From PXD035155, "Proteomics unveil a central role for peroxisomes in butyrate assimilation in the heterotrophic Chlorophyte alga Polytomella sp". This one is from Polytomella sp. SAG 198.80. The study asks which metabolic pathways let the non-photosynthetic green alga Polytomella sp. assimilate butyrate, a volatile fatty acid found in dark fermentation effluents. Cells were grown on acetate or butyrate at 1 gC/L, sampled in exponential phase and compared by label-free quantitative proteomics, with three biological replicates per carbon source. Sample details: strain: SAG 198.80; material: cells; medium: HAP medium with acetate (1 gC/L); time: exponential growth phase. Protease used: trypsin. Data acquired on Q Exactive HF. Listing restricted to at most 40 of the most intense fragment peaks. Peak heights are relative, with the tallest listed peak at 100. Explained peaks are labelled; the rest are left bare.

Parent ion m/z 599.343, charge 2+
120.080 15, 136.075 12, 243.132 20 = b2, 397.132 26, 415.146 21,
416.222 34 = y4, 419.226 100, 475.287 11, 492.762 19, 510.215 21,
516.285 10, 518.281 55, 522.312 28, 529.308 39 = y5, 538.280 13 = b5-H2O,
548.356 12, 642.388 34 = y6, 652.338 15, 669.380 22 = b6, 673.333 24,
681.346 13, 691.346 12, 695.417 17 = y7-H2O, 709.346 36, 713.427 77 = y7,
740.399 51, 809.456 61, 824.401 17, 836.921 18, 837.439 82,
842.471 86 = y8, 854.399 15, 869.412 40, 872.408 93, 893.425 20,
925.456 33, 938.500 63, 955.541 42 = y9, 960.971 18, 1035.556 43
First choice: ELLEALLGSPR (confidence 99%)
Calculated monoisotopic mass: 1196.6765 Da
Share of listed intensity explained: 28%
Backbone bonds with an ion: 6 of 10
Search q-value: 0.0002
Order taken from the database: E1-L2, G8-R11